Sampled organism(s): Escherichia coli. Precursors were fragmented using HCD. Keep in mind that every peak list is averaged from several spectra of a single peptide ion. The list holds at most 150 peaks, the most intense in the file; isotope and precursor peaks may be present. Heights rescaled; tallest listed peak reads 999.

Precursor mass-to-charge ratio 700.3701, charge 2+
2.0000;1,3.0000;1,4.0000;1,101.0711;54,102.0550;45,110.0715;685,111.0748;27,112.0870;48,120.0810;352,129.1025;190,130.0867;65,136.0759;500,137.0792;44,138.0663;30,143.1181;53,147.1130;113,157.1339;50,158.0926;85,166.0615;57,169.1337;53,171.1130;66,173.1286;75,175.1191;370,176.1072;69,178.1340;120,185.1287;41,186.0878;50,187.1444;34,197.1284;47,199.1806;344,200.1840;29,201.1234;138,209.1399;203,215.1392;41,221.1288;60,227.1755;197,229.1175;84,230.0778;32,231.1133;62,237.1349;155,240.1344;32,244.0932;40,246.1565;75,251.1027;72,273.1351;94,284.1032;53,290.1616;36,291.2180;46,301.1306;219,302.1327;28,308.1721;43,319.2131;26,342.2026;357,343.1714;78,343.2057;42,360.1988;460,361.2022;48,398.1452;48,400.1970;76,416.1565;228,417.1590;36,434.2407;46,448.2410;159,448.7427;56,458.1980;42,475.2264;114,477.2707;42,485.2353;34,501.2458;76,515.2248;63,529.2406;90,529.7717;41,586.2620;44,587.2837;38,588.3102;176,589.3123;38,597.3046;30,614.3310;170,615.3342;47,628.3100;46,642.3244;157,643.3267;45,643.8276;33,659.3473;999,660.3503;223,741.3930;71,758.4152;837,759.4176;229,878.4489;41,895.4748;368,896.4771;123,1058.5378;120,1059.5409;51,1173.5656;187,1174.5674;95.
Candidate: ILDYHVALDNAR, 0.99
Modifications: none | Molecular formula: C62H98N18O19 | Protein's organism: Escherichia coli
What each peak is: 659.3473 y(6)+, 758.4152 y(7)+, 110.0715 imm H, 136.0759 imm Y, 360.1988 y(3)+, 175.1191 y(1)+, 895.4748 y(8)+, 342.2026 b(3)+, 199.1806 a(2)+, 759.4176 y(7)+ M+1, 416.1565 int. DYH, 660.3503 y(6)+ M+1, 301.1306 int. YH, 209.1399 int. HV-CO, 227.1755 b(2)+, 1173.5656 y(10)+, 588.3102 y(5)+, 614.3310 a(5)+, 448.2410 y(8)++, 642.3244 b(5)+, 237.1349 int. HV, 201.1234 int. LD-CO, 896.4771 y(8)+ M+1, 1058.5378 y(9)+, 475.2264 y(4)+, 1174.5674 y(10)+ M+1, 273.1351 int. YH-CO, 529.2406 int. LDYH, 158.0926 y(1)-NH3+, 229.1175 int. LD, 343.1714 y(3)-NH3+, 400.1970 int. YHV, 246.1565 y(2)+, 741.3930 b(6)+, 171.1130 int. VA, 515.2248 int. DYHV, 448.7427 y(8)++ M+1, 143.1181 int. VA-CO, 1059.5409 y(9)+ M+1, 157.1339 int. AL-CO, 186.0878 int. NA, 361.2022 y(3)+ M+1, 112.0870 imm R-NH3, 615.3342 a(5)+ M+1, 643.3267 b(5)+ M+1, 137.0792 imm Y M+1, 308.1721 int. HVA, 458.1980 y(4)-NH3+, 343.2057 b(3)+ M+1, 185.1287 int. AL, 529.7717 y(9)++, 878.4489 y(8)-NH3+, 587.2837 y(10)++, 589.3123 y(5)+ M+1, 417.1590 int. DYH M+1, 230.0778 int. DN, 200.1840 a(2)+ M+1, 302.1327 int. YH M+1, 111.0748 imm H M+1